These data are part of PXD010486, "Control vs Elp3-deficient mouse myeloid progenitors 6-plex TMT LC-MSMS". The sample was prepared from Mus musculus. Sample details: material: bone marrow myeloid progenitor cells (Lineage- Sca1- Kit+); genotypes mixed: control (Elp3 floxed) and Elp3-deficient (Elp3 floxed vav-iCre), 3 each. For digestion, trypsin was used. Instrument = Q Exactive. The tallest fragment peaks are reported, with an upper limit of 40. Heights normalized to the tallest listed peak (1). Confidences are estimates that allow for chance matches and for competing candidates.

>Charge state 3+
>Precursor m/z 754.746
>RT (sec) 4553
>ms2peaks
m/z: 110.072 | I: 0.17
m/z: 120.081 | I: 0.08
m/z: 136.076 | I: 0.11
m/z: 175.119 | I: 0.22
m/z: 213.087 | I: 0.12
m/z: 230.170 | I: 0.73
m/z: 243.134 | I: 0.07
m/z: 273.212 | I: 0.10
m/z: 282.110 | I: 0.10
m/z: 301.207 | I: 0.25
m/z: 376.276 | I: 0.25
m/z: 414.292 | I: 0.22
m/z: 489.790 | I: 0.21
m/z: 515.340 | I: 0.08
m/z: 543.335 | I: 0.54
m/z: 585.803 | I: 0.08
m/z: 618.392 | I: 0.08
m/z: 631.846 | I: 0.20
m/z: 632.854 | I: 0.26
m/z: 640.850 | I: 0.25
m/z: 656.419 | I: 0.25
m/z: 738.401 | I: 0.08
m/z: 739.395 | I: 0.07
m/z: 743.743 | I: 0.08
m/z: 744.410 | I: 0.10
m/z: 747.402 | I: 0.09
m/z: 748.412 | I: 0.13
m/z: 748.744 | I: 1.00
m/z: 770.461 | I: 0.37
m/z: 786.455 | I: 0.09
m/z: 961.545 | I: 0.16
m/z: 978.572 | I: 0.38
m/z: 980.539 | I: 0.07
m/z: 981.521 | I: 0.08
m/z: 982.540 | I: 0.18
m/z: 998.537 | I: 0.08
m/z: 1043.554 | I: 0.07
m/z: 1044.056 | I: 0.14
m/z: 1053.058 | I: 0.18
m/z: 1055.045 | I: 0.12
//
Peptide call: [TMT6plex]-AIEINP[Oxidation]DSAQPYK[TMT6plex]WR
Confidence: 0.70
Not ruled out: none
Peaks accounted for:
748.744  prec-H2O^3
230.170  intact tag
543.335  b3
978.572  y5
770.461  b5
632.854  y8^2
301.207  b1
656.419  b4
414.292  b2
175.119  y1
489.790  y5^2
961.545  y5-NH3
136.076  immonium Y
273.212  a1
981.521  y14^2
998.537  b7
515.340  a3
243.134  internal IE